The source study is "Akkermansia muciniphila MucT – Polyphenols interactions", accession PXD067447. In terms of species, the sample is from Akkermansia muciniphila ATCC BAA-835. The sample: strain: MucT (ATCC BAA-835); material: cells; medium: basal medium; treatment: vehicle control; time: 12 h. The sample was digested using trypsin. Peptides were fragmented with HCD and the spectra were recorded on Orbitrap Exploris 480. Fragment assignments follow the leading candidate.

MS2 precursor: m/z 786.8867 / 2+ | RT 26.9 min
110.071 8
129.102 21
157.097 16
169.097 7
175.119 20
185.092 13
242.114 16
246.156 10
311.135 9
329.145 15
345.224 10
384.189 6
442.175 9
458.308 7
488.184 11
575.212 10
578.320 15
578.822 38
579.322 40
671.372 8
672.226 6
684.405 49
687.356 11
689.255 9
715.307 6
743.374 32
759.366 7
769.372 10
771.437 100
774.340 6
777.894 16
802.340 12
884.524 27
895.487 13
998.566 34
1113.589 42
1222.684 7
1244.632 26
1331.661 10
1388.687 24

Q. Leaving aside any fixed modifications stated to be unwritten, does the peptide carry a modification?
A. None to report.

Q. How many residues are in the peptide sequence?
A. Its length is 15 residues.

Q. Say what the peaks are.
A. 175.119 = y1 +R | 246.156 = y2 +A | 345.224 = y3 +V | 458.308 = y4 +I | 684.405 = y6 +PE | 771.437 = y7 +S | 884.524 = y8 +I | 998.566 = y9 +N | 1113.589 = y10 +D | 1244.632 = y11 +M | 1331.661 = y12 +S | 1388.687 = y13 +G | 743.374 = y14 2+ +P | 185.092 = b2 +SP | 242.114 = b3 +G | 329.145 = b4 +S | 575.212 = b6 +MD | 689.255 = b7 +N | 802.340 = b8 +I | 311.135 = b4-H2O | 442.175 = b5-H2O | 672.226 = b7-NH3 | 157.097 = a2 | 774.340 = a8 | 488.184 = internal PGSMD

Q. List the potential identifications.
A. SPGSMDNISPEIVAR, very strong

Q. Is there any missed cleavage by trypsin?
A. No.

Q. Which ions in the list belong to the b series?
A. b2, b3, b4, b6, b7 and b8.

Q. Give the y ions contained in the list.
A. y1, y2, y3, y4, y6, y7, y8, y9, y10, y11, y12, y13 and y14.